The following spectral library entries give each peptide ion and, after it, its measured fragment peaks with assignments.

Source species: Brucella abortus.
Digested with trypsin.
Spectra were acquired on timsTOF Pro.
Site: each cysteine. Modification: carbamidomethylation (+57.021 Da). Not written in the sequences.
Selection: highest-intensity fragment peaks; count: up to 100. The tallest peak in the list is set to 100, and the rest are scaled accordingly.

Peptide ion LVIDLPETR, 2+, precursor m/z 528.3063
227.103: 4 (int(PE))
229.122: 6 (int(ID))
263.101: 3
276.165: 29 (y2)
279.169: 4
314.203: 4
326.171: 5 (int(DLP))
328.185: 5
330.522: 3
344.156: 2
354.166: 3
358.980: 4
405.214: 3 (y3)
414.378: 1
424.220: 3
436.261: 3
439.226: 3
441.275: 7 (b4)
451.268: 2
452.258: 2
456.260: 5
456.298: 3
464.838: 3
479.191: 5
485.236: 10 (y4-NH3)
501.299: 4
502.267: 23 (y4)
503.260: 16
509.341: 3
526.363: 1
536.347: 3 (b5-H2O)
541.276: 3
551.313: 3
561.337: 8
572.328: 5
585.346: 4
587.348: 2
615.346: 62 (y5)
618.352: 5
653.381: 1
673.374: 3
678.334: 4
694.339: 1
711.358: 4
711.379: 2
712.436: 3
730.351: 16
730.378: 66 (y6)
732.534: 1
746.387: 2
788.465: 3
795.438: 7
795.462: 2
800.440: 4
825.444: 5 (y7-H2O)
833.425: 1
837.925: 1
843.455: 100 (y7)
886.540: 2
943.532: 5
954.521: 3
998.550: 4
Estimated confidence: 99%

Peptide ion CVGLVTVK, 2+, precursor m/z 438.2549
215.084: 8
225.160: 3
226.166: 2
228.174: 1
232.110: 12 (a2)
232.125: 1
234.108: 2
242.482: 1
246.181: 9 (y2)
248.185: 2
250.154: 1
254.152: 1
260.106: 8 (b2)
270.181: 10 (int(VGL))
272.118: 1
278.146: 1
279.172: 2
282.093: 1
282.180: 3
283.141: 1
297.118: 1
298.186: 1
300.120: 1
300.185: 2
317.129: 12 (b3)
318.112: 1
327.201: 2
332.142: 1
335.209: 2
337.150: 1
339.202: 3
340.663: 1
343.137: 1
345.232: 2
347.228: 32 (y3)
353.219: 18
360.181: 1
363.229: 2
368.156: 1
371.158: 1
371.230: 10 (int(GLVT))
372.279: 1
382.179: 1
384.210: 1
394.703: 1
395.713: 2
397.186: 1
401.198: 2
402.208: 3
402.242: 1
407.259: 4
407.271: 4
410.202: 2
412.201: 2 (b4-H2O)
418.717: 2
420.195: 1
424.300: 3
425.278: 4
428.284: 5 (y4-H2O)
429.251: 1 (precursor-H2O^2)
430.213: 1 (b4)
430.755: 1
430.784: 1
431.207: 2
442.307: 2
443.304: 1
446.299: 14 (y4)
452.287: 15
470.298: 4
501.285: 1
502.286: 2
511.269: 1 (b5-H2O)
518.224: 1
523.316: 1
530.280: 1
531.309: 1
559.384: 3 (y5)
569.282: 1
572.382: 2
581.367: 1
584.342: 1
595.362: 3
598.388: 2 (y6-H2O)
599.409: 1
612.317: 3 (b6-H2O)
616.402: 100 (y6)
616.427: 6
617.385: 6
626.377: 1
630.330: 2 (b6)
680.349: 1
695.324: 2
697.456: 1 (y7-H2O)
708.445: 2
714.458: 1
715.470: 24 (y7)
758.386: 4
776.395: 4
802.426: 9
820.422: 9
Estimated confidence: 99%

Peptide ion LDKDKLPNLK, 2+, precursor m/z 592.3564
226.119: 1
339.203: 1 (b3-H2O)
357.213: 3 (b3)
359.160: 1
427.275: 1
435.213: 1
440.249: 1
453.757: 1 (b8-H2O^2)
454.245: 2 (b8-NH3^2)
469.297: 1 (y8-H2O^2)
471.254: 1
471.293: 10 (y4)
472.239: 4 (b4)
473.202: 1
478.768: 1
507.313: 1
518.794: 1
519.304: 2 (b9^2)
528.302: 1
530.779: 1
535.815: 3 (y9^2)
573.787: 1
575.351: 1
583.350: 5 (precursor-H2O^2)
583.845: 7 (precursor-NH3^2)
584.382: 2 (y5)
586.320: 1
601.328: 2
695.401: 2 (b6-H2O)
699.417: 1
712.469: 8 (y6)
713.417: 3 (b6)
714.428: 3
723.410: 2
827.499: 7 (y7)
877.528: 1
955.601: 13 (y8)
1183.706: 100 (precursor)
1184.644: 4
Estimated confidence: 99%

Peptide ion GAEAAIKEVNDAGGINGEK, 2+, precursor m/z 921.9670
372.190: 3 (a5)
400.193: 2 (b5)
447.220: 2 (y4)
486.278: 1
513.275: 1 (b6)
569.279: 3
665.836: 4 (y13^2)
671.686: 1
675.356: 1
699.364: 1
714.335: 2
722.373: 1 (y14^2)
745.390: 4 (y8)
757.900: 2 (y15^2)
764.387: 1
793.427: 1 (y16^2)
826.395: 2
859.320: 1
884.452: 1 (y18-H2O^2)
913.446: 2 (precursor-NH3^2)
924.472: 2
927.884: 1
937.528: 1
974.453: 1 (y10)
983.515: 1 (b10)
984.514: 1 (b10 13C)
1170.552: 2
1202.581: 1 (y12)
1842.918: 100 (precursor)
Estimated confidence: 99%

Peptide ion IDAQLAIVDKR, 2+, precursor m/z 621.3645
229.116: 12 (b2)
260.194: 6
299.171: 4
303.213: 12 (y2)
319.189: 6
342.197: 4
343.211: 6
346.130: 5
348.198: 7
356.133: 4
360.248: 4
367.212: 4
384.718: 6
385.200: 15
387.154: 5
398.721: 5
403.205: 4
407.758: 5 (y7^2)
411.209: 4
414.246: 4
419.176: 4
420.704: 5
428.213: 28 (b4)
436.228: 6
444.178: 6
451.228: 5
462.777: 12 (y8-H2O^2)
463.214: 5
480.256: 5
488.260: 4
488.283: 18
488.305: 4
497.767: 6
498.792: 6 (y9-NH3^2)
499.263: 5
507.252: 6
507.315: 7 (y9^2)
507.810: 7
513.276: 6
516.067: 4
517.310: 44 (y4)
519.314: 4
541.305: 4 (b5)
543.308: 4
547.802: 6
550.314: 5
557.301: 5
560.273: 5
571.279: 5
572.847: 4
585.327: 4
588.327: 4
591.320: 11
597.314: 4
602.811: 5
604.312: 4
605.309: 11
612.860: 11 (precursor-NH3^2)
613.355: 15 (y5-NH3)
615.328: 5
623.376: 5
627.359: 5
630.397: 8 (y5)
632.402: 8
653.345: 4
670.354: 30
698.380: 5
701.428: 72 (y6)
704.360: 37
704.440: 4
713.393: 7
741.388: 33
744.402: 4
784.393: 5
788.394: 8
790.396: 5
805.400: 5
806.408: 18
812.428: 8
814.510: 13 (y7)
851.430: 5
853.430: 4
856.426: 4
857.381: 4
861.438: 4
869.447: 85
892.436: 35
910.534: 4
940.524: 5
942.563: 7 (y8)
943.579: 7
954.526: 4
970.519: 4
975.496: 4
996.585: 5 (y9-NH3)
1013.603: 4 (y9)
1014.621: 6
1048.540: 5
1128.634: 15 (y10)
1241.724: 100 (precursor)
Estimated confidence: 99%

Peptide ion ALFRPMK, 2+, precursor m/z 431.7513
205.053: 4
247.106: 9
270.123: 3
271.147: 3
279.180: 5
280.176: 2
287.147: 4
298.109: 3
300.916: 7
315.170: 4
332.174: 2
338.181: 4
338.801: 5
357.197: 2 (y3-H2O)
371.173: 4
375.205: 19 (y3)
375.221: 3
377.180: 2
387.195: 6
389.217: 6
396.234: 12 (y6^2)
401.286: 3
417.262: 14 (int(LFR))
445.247: 3
461.297: 2
465.220: 4
472.286: 2
473.268: 2
488.291: 9 (b4)
497.257: 7
498.336: 3
503.255: 2
504.275: 10
508.293: 8
513.300: 14
514.277: 14 (y4-NH3)
516.312: 3
526.283: 3
531.306: 17 (y4)
542.824: 6
543.320: 7
543.363: 3
549.293: 2
550.191: 3
550.281: 34
553.156: 1
557.342: 1
573.370: 3
602.340: 3
604.312: 2
613.295: 3
617.396: 4
628.395: 3
629.352: 2
644.378: 2
647.404: 2
655.252: 5
658.381: 3
660.365: 5
661.322: 2
661.351: 4 (y5-NH3)
663.354: 6
664.404: 3
678.375: 100 (y5)
679.415: 4
680.828: 1
688.394: 13 (a6)
716.380: 12 (b6)
733.422: 5
744.441: 2
749.379: 3
774.450: 7
776.408: 2
791.460: 5 (y6)
798.412: 5
Estimated confidence: 99%